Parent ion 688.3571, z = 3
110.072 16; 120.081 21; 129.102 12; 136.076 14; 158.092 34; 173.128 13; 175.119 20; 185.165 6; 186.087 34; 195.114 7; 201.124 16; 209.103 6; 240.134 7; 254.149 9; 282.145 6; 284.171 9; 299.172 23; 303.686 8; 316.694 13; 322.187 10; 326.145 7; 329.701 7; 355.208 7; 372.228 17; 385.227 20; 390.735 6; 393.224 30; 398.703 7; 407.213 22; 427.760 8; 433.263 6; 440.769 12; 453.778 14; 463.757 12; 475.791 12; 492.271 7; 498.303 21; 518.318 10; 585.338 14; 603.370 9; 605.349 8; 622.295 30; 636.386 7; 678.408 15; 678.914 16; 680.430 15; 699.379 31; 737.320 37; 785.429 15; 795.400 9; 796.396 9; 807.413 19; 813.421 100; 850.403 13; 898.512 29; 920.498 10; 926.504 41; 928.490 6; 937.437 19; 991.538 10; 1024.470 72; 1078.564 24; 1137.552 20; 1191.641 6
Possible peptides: {"RIDLSNNLISSIDNDAFR": 0.99}
Formula: C87H143N27O31; Precursor mass error: +2.5 ppm; Share of listed intensity explained: 58%; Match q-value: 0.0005; Order taken from the database: R1-L4, N14-D15
Fragment matches: 120.081: F immonium | 158.092: y1-NH3 | 173.128: int(LS-CO) | 175.119: y1 | 201.124: int(LS) | 322.187: y2 | 393.224: y3 | 398.703: b7-NH3^2 | 407.213: b7^2 | 463.757: b8^2 | 498.303: b4 | 585.338: b5 | 622.295: y5 | 699.379: b6 | 737.320: y6 | 785.429: a7 | 796.396: b7-NH3 | 813.421: b7 | 850.403: y7 | 898.512: a8 | 926.504: b8 | 937.437: y8 | 1024.470: y9 | 1137.552: y10

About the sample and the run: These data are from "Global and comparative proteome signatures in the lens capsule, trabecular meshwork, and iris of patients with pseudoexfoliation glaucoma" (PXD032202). Species sampled: Homo sapiens. Tissue lysed in guanidine-HCl, reduced with TCEP, alkylated with iodoacetamide, trypsin digested, C18 cleanup; EASY-nLC 1000 nanoLC (90 min gradient) on Q Exactive, top10 HCD DDA, label-free. Sample details: clinical group: pseudoexfoliation glaucoma. Protease: trypsin. Instrument: Q Exactive; fragmentation: HCD.